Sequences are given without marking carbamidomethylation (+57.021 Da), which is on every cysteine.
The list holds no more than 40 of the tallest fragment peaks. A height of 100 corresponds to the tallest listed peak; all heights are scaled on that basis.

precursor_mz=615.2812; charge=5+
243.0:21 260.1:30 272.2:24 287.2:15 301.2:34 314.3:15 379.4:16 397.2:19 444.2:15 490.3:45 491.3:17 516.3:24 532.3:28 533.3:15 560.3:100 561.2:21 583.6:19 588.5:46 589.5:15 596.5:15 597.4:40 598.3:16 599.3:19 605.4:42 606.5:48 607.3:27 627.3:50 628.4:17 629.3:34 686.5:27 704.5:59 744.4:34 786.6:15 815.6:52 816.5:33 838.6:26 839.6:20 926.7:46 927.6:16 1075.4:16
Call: VCYHPCEVECNRADLDGAVSIHSVER (prob. 90%)
Modified residues: only the fixed ones
Molecular formula: C126H198N40O44S3
Monoisotopic mass: 3071.3648 Da
Precursor error: +1.6 ppm
Bonds covered: 5 of 25
Precursor neutral mass: 3071.370 Da
Order not fixed by the main ion series: V1-C2, Y3-H4, P5-A18, V19-I21, S23-R26
Peaks accounted for: 490.3 -> y4, 627.3 -> y5, 314.3 -> y5^2, 926.7 -> y8, 260.1 -> b2, 560.3 -> b4, 287.2 -> y2-NH3, 532.3 -> a4, 838.6 -> b13^2 or y22^3, 491.3 -> y4 iso1, 561.2 -> b4 iso1, 628.4 -> y5 iso1, 927.6 -> y8 iso1

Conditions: The specimen is from Cutibacterium granulosum DSM 20700. Proteins were subjected to digestion with trypsin. How were the spectra acquired? On Orbitrap Fusion Lumos, using CID. Fragment masses are of low resolution, good to about 0.5 m/z.